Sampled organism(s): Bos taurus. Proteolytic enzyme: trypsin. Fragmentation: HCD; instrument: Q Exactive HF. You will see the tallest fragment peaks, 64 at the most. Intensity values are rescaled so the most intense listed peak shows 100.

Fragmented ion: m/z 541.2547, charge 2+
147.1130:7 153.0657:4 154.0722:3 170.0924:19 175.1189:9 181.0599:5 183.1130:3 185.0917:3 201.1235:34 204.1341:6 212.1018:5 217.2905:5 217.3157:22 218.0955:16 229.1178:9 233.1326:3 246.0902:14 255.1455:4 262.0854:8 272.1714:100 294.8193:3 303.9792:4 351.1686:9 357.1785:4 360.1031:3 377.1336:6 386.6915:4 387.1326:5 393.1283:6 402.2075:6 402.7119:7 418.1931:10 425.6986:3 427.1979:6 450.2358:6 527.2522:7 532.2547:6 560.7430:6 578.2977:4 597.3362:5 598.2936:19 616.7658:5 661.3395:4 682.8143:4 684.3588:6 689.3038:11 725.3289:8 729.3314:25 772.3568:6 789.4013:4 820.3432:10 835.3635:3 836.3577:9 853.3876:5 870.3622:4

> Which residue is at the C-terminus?
K, that is, lysine.

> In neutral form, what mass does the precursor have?
A neutral mass of 1080.495 Da follows from (m/z − 1.00728) × 2.

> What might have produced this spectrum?
DIQM(ox)QVM(ox)GK
Estimated confidence: 99%

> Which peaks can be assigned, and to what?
{"147.1130": "y1", "201.1235": "a2", "204.1341": "y2", "229.1178": "b2", "351.1686": "y3", "357.1785": "b3", "427.1979": "y7(2+)", "450.2358": "y4", "532.2547": "precursor-18(2+)", "578.2977": "y5", "725.3289": "y6", "836.3577": "y7-17", "853.3876": "y7"}

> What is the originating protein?
Adenylyl cyclase-associated protein (CAP2, A0A3Q1MG38), residues 406 to 414.

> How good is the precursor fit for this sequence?
The deviation from the calculated m/z of 541.2545 is +0.4 ppm.